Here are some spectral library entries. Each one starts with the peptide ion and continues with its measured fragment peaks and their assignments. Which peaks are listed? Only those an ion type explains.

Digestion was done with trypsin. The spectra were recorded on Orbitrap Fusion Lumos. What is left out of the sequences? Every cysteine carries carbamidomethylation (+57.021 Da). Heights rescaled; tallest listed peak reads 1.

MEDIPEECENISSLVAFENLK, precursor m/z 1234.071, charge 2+
104.053[0.14] (imm M)
120.080[0.02] (imm F)
129.102[0.03] (y1-H2O)
130.085[0.02] (y1-NH3)
147.113[0.06] (y1)
191.118[0.02] (int(AF-CO))
199.107[0.08] (int(PE-CO))
200.139[0.03] (int(NI-CO))
201.123[0.09] (int(IS))
219.113[0.02] (int(AF))
226.082[0.02] (int(EN-H2O))
227.102[0.18] (int(PE))
228.134[0.02] (int(NI))
233.095[0.12] (a2)
244.092[0.03] (int(EN))
245.076[0.08] (int(ED))
260.197[0.05] (y2)
261.090[0.26] (b2)
272.069[0.03] (int(EC-H2O))
277.117[0.03] (int(FE))
290.081[0.04] (int(EC))
338.133[0.02] (int(PEE-H2O))
356.145[0.25] (int(PEE))
357.212[0.04] (y3-NH3)
374.239[0.16] (y3)
376.117[1.00] (b3)
387.223[0.02] (int(SSLV))
391.159[0.05] (int(FEN))
404.124[0.05] (int(CEN))
461.204[0.16] (a4)
485.271[0.04] (y4-H2O)
486.263[0.02] (y4-NH3)
489.202[0.05] (b4)
503.281[0.16] (y4)
516.175[0.09] (int(PEEC))
533.167[0.01] (int(ECEN))
633.326[0.02] (y5-NH3)
645.219[0.18] (int(PEECE))
650.350[0.25] (y5)
704.362[0.04] (y6-NH3)
721.387[0.43] (y6)
759.258[0.22] (int(PEECEN))
820.454[0.18] (y7)
844.346[0.08] (b7)
933.543[0.09] (y8)
981.464[0.02] (y17-NH3^2+)
1020.566[0.13] (y9)
1089.590[0.01] (y10-H2O)
1107.604[0.42] (y10)
1220.677[0.08] (y11)
1334.725[0.10] (y12)
1463.763[0.06] (y13)
1623.790[0.06] (y14)
1752.854[0.02] (y15)
1978.925[0.09] (y17)
Probability correct: 0.99

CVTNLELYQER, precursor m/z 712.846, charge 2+
133.043[0.12] (a1)
136.075[0.06] (imm Y)
175.119[0.16] (y1)
201.123[0.03] (int(VT))
216.098[0.07] (int(TN))
232.111[0.96] (a2)
260.105[0.20] (b2)
304.161[0.04] (y2)
329.180[0.04] (int(TNL))
343.145[0.04] (b3-H2O)
361.153[0.13] (b3)
432.220[0.08] (y3)
457.185[0.03] (b4-H2O)
458.167[0.04] (b4-NH3)
571.255[0.07] (b5-NH3)
595.281[0.23] (y4)
708.365[0.37] (y5)
837.409[0.55] (y6)
950.492[0.30] (y7)
1064.526[0.35] (y8)
1165.582[1.00] (y9)
Probability correct: 0.99

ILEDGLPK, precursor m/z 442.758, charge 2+
101.107[0.01] (imm K)
102.054[0.02] (imm E)
129.102[0.28] (y1-H2O)
130.086[0.14] (y1-NH3)
147.113[0.40] (y1)
199.180[0.47] (a2)
215.140[0.08] (int(LE-CO))
226.155[0.14] (y2-H2O)
227.138[0.02] (y2-NH3)
227.176[0.09] (b2)
243.134[0.03] (int(LE))
244.165[1.00] (y2)
302.098[0.11] (int(EDG))
357.251[0.02] (y3)
386.219[0.03] (y7^2+)
414.271[0.14] (y4)
415.182[0.07] (int(LEDG))
500.269[0.06] (a5)
528.268[0.03] (b5)
529.296[0.13] (y5)
640.330[0.09] (y6-H2O)
658.338[0.41] (y6)
771.422[0.41] (y7)
Probability correct: 0.99

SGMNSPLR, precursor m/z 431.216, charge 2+
104.053[0.55] (imm M)
117.066[0.10] (a2)
145.060[0.10] (b2)
158.092[0.03] (y1-NH3)
161.074[0.07] (int(GM-CO))
174.086[0.01] (int(NS-CO))
175.119[0.22] (y1)
183.149[0.01] (int(PL-CO))
189.068[0.03] (int(GM))
202.081[0.03] (int(NS))
211.143[0.03] (int(PL))
246.090[0.06] (int(MN))
258.091[0.04] (b3-H2O)
276.101[0.02] (b3)
288.201[0.03] (y2)
303.110[0.01] (int(GMN))
367.245[0.02] (y3-H2O)
368.228[0.12] (y3-NH3)
372.134[0.02] (b4-H2O)
373.117[0.01] (b4-NH3)
385.254[0.36] (y3)
390.143[0.02] (b4)
454.275[0.03] (y4-H2O)
455.261[0.04] (y4-NH3)
472.286[0.44] (y4)
568.317[0.12] (y5-H2O)
569.302[0.26] (y5-NH3)
586.329[1.00] (y5)
699.358[0.01] (y6-H2O)
700.342[0.07] (y6-NH3)
717.367[0.22] (y6)
774.390[0.15] (y7)
Probability correct: 0.99

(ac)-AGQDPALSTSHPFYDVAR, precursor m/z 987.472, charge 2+
101.070[0.01] (imm Q)
110.071[0.04] (imm H)
114.055[0.02] (b1)
141.102[0.04] (int(PA-CO))
158.092[0.01] (y1-NH3)
169.097[0.13] (int(PA))
171.076[0.03] (b2)
175.119[0.10] (y1)
186.087[0.19] (int(GQ))
213.086[0.02] (int(DP))
225.098[0.02] (int(SH))
229.129[0.02] (y2-NH3)
244.093[0.05] (int(QD))
245.128[0.02] (int(PF))
246.156[0.04] (y2)
282.181[0.07] (int(PAL))
284.124[0.09] (int(DPA))
299.135[0.05] (b3)
301.114[0.33] (int(GQD))
345.224[0.27] (y3)
369.214[0.06] (int(PALS))
396.151[0.05] (b4-H2O)
413.176[0.02] (int(STSH))
414.161[0.19] (b4)
460.250[0.07] (y4)
494.187[0.03] (b5-NH3)
511.214[0.21] (b5)
523.218[0.06] (int(PFYD))
557.293[0.02] (int(PALSTS))
564.239[0.05] (b6-H2O)
582.251[0.12] (b6)
622.288[0.03] (int(PFYDV))
623.313[0.07] (y5)
687.844[0.01] (y12-H2O^2+)
693.325[0.01] (int(PFYDVA))
695.338[0.05] (b7)
770.380[0.04] (y6)
849.423[0.01] (y7-H2O)
850.408[0.05] (y7-NH3)
867.434[1.00] (y7)
1004.492[0.27] (y8)
1079.514[0.02] (a11)
1089.488[0.03] (b11-H2O)
1091.527[0.24] (y9)
1107.510[0.01] (b11)
1174.559[0.02] (y10-H2O)
1192.573[0.26] (y10)
1261.587[0.06] (y11-H2O)
1279.604[0.64] (y11)
1375.664[0.01] (y12-NH3)
1392.689[0.26] (y12)
1463.724[0.13] (y13)
1560.777[0.74] (y14)
1629.701[0.01] (b15)
1675.801[0.08] (y15)
1860.889[0.02] (y17)
Probability correct: 0.99